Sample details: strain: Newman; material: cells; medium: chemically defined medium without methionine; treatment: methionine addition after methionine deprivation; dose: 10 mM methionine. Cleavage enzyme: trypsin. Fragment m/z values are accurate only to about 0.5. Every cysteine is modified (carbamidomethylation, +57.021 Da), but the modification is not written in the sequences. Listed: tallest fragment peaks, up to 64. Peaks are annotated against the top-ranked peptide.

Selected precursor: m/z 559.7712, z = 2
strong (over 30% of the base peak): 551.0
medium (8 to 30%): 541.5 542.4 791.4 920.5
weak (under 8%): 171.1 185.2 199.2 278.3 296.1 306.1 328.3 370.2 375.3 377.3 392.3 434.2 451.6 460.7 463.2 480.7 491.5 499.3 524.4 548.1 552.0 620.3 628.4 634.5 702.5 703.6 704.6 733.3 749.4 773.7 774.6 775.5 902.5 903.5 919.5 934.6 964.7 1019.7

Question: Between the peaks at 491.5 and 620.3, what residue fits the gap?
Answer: That is a gap of 128.8, so it matches glutamate (E) (residue mass 129.0).

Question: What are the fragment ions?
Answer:
* 551.0 = p-H2O^2
* 920.5 = y7
* 791.4 = y6
* 628.4 = y5
* 499.3 = y4
* 199.2 = b2
* 185.2 = y1
* 370.2 = y3
* 328.3 = b3
* 171.1 = a2
* 460.7 = y7^2
* 491.5 = b4
* 620.3 = b5
* 749.4 = b6

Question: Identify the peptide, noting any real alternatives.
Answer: {"VVEYEEGQR[Label:13C(6)15N(4)]": "firm"}

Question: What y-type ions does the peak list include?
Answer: y1, y3, y4, y5, y6 and y7.